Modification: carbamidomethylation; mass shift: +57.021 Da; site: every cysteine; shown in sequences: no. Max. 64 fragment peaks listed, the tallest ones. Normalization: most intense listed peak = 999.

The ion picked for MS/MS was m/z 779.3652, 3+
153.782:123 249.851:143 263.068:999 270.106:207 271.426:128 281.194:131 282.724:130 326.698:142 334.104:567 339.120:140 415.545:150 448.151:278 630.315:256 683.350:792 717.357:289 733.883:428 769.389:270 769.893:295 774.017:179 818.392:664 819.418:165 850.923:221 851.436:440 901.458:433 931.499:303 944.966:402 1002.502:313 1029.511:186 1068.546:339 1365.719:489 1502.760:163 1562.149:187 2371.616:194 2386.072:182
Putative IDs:
#1 M[+15.9949]DANSTYATPLSHITSPEQTR 99%
Mods: oxidation on M1; Theoretical neutral mass: 2335.0750 Da; Matched intensity: 70%; Backbone bonds with an ion: 13 of 20; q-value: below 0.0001; From protein: DUF4210 domain-containing protein (B0001.3, Q17412); Protein positions: 510-530; Protein's organism: Caenorhabditis elegans; Measured neutral mass: 2335.074 Da; Order not fixed by the main ion series: M1-D2, P10-S12, P17-R21
Peak annotations: 630.315: y5, 717.357: y6, 818.392: y7, 931.499: y8, 1068.546: y9, 1365.719: y12, 683.350: y12^2, 733.883: y13^2, 769.389: y14^2, 850.923: y15^2, 901.458: y16^2, 944.966: y17^2, 263.068: b2, 334.104: b3, 448.151: b4, 270.106: b3-CH4SO, 769.893: y14^2 M+1

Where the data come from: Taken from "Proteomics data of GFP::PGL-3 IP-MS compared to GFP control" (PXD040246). Source species: Caenorhabditis elegans. Recorded for this sample: material: embryos; treatment: heat stress (26 °C); extract: GFP-Trap immunoprecipitation. Proteolysis: trypsin. Peptides were fragmented with HCD and the spectra were recorded on Orbitrap Exploris 480.